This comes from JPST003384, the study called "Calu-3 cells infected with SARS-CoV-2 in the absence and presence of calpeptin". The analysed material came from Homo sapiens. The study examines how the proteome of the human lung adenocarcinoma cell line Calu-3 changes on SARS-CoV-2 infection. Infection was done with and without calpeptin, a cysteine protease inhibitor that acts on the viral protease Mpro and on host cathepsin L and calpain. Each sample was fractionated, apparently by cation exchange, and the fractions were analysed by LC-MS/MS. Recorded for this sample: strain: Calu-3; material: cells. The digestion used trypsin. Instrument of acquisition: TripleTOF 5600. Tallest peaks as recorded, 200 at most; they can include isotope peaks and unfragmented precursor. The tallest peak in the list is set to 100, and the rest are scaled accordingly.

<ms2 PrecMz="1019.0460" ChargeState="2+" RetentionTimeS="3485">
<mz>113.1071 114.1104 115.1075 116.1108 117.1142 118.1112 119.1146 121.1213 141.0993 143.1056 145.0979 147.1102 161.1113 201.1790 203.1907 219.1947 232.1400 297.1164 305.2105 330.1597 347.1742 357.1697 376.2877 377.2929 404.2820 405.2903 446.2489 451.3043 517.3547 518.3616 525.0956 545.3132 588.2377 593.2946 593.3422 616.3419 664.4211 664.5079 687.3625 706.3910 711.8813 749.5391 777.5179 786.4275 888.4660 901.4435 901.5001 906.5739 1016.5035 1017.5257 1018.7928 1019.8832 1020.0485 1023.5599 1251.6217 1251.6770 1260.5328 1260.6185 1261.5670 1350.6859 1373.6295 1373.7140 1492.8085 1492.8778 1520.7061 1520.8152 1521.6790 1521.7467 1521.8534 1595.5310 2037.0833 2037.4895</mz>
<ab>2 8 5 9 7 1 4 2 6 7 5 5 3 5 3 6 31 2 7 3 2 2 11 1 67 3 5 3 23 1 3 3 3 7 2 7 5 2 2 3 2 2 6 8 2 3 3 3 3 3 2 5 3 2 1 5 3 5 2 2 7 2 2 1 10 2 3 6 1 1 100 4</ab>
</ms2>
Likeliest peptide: [iTRAQ8plex]-VIFLEDDDVAAVVDGR
Est. probability: 99%
Next best: none
PTMs: an iTRAQ 8-plex tag on the N-terminus | Molecular formula: C83[13C]7H145N22[15N]O30 | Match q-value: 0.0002 | Species: Homo sapiens | Measured neutral mass: 2036.077 Da | Residues the ladder does not order: G15-R16
Peaks accounted for: [(2037.0833, "p+"), (404.2820, "b1+"), (232.1400, "y2+"), (376.2877, "a1+"), (1520.7061, "y14+"), (116.1108, "reporter ion"), (114.1104, "reporter ion"), (305.2105, "intact tag"), (117.1142, "reporter ion"), (616.3419, "y6+"), (1373.6295, "y13+"), (777.5179, "b4+"), (115.1075, "reporter ion"), (664.4211, "b3+"), (119.1146, "reporter ion"), (1016.5035, "y10+"), (545.3132, "y5+"), (906.5739, "b5+"), (121.1213, "reporter ion"), (113.1071, "reporter ion"), (347.1742, "y3+"), (1350.6859, "b9+"), (1492.8085, "b11+"), (1251.6217, "b8+"), (118.1112, "reporter ion"), (377.2929, "a1+ iso1")]